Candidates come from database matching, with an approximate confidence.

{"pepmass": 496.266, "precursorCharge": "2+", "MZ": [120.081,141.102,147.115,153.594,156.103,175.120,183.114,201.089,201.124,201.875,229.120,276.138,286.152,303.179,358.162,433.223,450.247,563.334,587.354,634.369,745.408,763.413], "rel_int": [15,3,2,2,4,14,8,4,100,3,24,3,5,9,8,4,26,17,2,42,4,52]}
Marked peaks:
175.120  y1
303.179  y2
450.247  y3
563.334  y4
634.369  y5
763.413  y6
229.120  b2
358.162  b3
286.152  y2-NH3
433.223  y3-NH3
745.408  y6-H2O
201.124  a2
201.089  int. EA
276.138  int. FQ
120.081  imm(F)
Likeliest peptide: DLEALFQR (prob. 99%)
Modifications: none
Intensity explained: 93%

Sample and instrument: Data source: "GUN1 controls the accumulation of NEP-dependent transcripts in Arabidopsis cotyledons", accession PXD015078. Source species: Arabidopsis thaliana. Conditions of this sample: strain: Col-0; genotype: wild type; material: seedlings (cotyledons); treatment: lincomycin; time: 6 days after sowing; extract: soluble protein fraction. Proteins were digested with trypsin. Acquired on Q Exactive.